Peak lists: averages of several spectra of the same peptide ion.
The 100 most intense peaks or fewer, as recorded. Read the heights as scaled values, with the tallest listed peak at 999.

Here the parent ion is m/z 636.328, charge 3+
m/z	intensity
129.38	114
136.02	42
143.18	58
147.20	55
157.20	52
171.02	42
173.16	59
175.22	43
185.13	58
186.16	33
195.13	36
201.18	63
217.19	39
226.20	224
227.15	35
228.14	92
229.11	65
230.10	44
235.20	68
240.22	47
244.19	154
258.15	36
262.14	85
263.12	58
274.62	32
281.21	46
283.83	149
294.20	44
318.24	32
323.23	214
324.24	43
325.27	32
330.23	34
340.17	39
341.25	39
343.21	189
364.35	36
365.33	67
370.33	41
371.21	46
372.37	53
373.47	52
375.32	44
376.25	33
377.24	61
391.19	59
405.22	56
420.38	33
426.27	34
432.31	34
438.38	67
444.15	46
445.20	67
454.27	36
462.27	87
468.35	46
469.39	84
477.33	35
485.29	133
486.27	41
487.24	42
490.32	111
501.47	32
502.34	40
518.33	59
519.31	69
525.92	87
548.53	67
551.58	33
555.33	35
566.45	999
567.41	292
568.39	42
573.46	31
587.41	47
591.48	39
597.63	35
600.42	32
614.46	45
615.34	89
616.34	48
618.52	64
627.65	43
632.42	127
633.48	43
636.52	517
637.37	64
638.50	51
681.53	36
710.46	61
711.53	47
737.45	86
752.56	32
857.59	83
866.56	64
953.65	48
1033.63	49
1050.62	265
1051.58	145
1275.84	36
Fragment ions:
| m/z | ion |
|---|---|
| 147.20 | y1 |
| 173.16 | a2 |
| 201.18 | b2 |
| 226.20 | y2-18 |
| 240.22 | b3-18 |
| 244.19 | y2 |
| 258.15 | b3 |
| 283.83 | y5(2+) |
| 343.21 | a4 |
| 371.21 | b4 |
| 372.37 | y3 |
| 469.39 | y4 |
| 477.33 | y9(2+) |
| 490.32 | a5 |
| 518.33 | b5 |
| 525.92 | y10(2+) |
| 566.45 | y5 |
| 567.41 | y5+i |
| 615.34 | b6-17 |
| 616.34 | b6-17+i |
| 632.42 | b6 |
| 633.48 | b6+i |
| 681.53 | y6 |
| 752.56 | y7 |
| 857.59 | b8 |
| 866.56 | y8 |
| 953.65 | y9 |
| 1050.62 | y10 |
| 1051.58 | y10+i |
| 1275.84 | y12 |
Match: LSGIM(ox)NPQPSNADPPKPK
Reliability: 0.99
Formula: C82H135N23O27S | Order taken from the database: L1-S2, P7-Q8

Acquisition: Sample origin: Zea mays. Peptide fragmentation: HCD. Fragment m/z values are accurate only to about 0.5.